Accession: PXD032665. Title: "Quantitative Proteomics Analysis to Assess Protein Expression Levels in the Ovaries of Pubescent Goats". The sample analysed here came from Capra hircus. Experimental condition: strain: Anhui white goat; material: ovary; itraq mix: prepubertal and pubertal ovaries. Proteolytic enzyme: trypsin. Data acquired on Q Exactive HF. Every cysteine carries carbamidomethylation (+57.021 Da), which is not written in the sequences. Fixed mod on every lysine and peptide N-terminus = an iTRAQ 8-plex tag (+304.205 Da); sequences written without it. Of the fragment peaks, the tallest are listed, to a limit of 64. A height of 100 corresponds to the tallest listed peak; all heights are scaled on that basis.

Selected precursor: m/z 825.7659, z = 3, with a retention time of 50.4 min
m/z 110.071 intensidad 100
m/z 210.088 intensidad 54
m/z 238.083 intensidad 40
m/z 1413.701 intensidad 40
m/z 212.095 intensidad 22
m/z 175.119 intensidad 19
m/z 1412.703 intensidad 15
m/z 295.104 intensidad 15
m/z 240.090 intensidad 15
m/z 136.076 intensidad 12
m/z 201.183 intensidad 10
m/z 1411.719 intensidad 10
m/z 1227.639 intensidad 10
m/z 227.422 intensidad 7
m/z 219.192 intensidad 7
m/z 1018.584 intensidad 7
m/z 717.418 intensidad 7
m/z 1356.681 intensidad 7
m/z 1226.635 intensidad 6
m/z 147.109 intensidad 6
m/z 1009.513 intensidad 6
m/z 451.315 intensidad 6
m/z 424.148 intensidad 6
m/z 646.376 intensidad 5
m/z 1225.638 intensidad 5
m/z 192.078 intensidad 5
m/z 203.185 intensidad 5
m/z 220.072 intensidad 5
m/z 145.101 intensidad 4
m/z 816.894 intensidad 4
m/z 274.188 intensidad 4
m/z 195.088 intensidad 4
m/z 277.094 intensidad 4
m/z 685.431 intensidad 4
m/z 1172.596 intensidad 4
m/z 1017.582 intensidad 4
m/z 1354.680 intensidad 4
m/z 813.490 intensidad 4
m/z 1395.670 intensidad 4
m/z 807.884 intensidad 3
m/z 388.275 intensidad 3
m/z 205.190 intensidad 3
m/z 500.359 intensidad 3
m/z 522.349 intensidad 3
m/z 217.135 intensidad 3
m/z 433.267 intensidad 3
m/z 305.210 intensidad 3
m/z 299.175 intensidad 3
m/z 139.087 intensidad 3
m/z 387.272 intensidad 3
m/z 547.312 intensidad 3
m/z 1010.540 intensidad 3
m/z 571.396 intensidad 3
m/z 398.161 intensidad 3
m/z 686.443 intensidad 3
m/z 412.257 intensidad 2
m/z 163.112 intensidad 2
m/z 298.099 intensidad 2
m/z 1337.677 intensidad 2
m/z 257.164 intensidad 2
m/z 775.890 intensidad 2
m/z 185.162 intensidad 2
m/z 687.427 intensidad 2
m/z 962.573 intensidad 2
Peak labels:
mz,ion
110.071,imm(H)
136.076,imm(Y)
305.210,intact tag
433.267,b1
451.315,y1
522.349,y2
547.312,b2
646.376,b3
717.418,b4
1009.513,b6
1172.596,b7
Hits:
* QNVAYEYLCHLEEAK [98%]
Modified residues: only the fixed ones
Theoretical neutral mass: 2474.2725 Da
Error: +1.4 ppm
Share of listed intensity explained: 27%
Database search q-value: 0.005
Measured neutral mass: 2474.276 Da
Order not shown by the fragments: Y5-E6, L8-E13